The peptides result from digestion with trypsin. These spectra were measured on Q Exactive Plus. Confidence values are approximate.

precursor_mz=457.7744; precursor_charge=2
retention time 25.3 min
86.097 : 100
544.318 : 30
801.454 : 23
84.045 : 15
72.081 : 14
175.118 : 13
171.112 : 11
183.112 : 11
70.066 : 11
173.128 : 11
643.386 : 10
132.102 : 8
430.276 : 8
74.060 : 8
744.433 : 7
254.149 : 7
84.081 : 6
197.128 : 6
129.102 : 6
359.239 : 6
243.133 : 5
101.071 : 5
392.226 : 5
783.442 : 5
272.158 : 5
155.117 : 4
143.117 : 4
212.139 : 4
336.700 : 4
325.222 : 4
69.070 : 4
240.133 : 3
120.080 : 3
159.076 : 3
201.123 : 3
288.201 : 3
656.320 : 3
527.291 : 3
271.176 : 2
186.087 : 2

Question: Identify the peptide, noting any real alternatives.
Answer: IGTVNAALR (confident)

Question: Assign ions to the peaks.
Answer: imm. V (72.081); imm. T (74.060); imm. L/I (86.097); a2 (143.117); int(GT) (159.076); b2 (171.112); int(TV-CO) (173.128); y1 (175.118); int(TV-H2O) (183.112); int(NA) (186.087); int(TV) (201.123); b3-H2O (254.149); y2-NH3 (271.176); b3 (272.158); y2 (288.201); y3 (359.239); y8-H2O^2 (392.226); y4 (430.276); y5-NH3 (527.291); y5 (544.318); y6 (643.386); y7 (744.433); y8-H2O (783.442); y8 (801.454)

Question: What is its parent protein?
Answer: GST C-terminal domain-containing protein (PTTT1_LOCUS1626, A0A8J9WYI7), residues 43 to 51.

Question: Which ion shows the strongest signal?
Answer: The signal at m/z 86.097 corresponds to imm. L/I, namely the immonium ion of leucine or isoleucine.